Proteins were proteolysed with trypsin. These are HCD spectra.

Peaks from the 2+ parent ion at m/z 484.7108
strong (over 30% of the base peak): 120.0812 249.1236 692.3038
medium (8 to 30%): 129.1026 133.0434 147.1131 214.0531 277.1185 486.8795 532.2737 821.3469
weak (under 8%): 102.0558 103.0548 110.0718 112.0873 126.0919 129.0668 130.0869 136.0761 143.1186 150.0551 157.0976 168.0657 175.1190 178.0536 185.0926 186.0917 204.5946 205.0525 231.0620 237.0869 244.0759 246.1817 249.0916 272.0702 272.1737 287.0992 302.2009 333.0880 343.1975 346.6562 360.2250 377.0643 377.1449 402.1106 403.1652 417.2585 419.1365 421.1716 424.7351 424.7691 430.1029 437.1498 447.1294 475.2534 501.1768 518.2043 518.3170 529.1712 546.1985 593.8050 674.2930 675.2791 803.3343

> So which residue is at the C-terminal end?
It is lysine (K).

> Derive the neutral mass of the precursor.
Using (m/z − 1.00728) × 2, the mass is 967.407 Da.

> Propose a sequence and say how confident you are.
FEC[Carbamidomethyl]GDNVK (prob. 99%)

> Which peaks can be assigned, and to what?
120.08 [imm F]; 692.30 [y6]; 249.12 [a2]; 532.27 [y5]; 277.12 [b2]; 821.35 [y7]; 129.10 [y1-H2O]; 147.11 [y1]; 133.04 [imm C(cam)]; 447.13 [internal C[Carbamidomethyl]GDN]; 803.33 [y7-H2O]; 360.23 [y3]; 130.09 [y1-NH3]; 346.66 [y6++]; 675.28 [y6-NH3]; 102.06 [imm E]; 475.25 [y4]; 437.15 [b3]; 674.29 [y6-H2O]; 246.18 [y2]; 287.10 [internal GDN]; 333.09 [internal C[Carbamidomethyl]GD]; 343.20 [y3-NH3]; 419.14 [b3-H2O]

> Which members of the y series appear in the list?
y1, y2, y3, y4, y5, y6 and y7.

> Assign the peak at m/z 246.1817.
The peak at m/z 246.1817 belongs to y2, i.e. the last 2 residues (VK), charge 1+.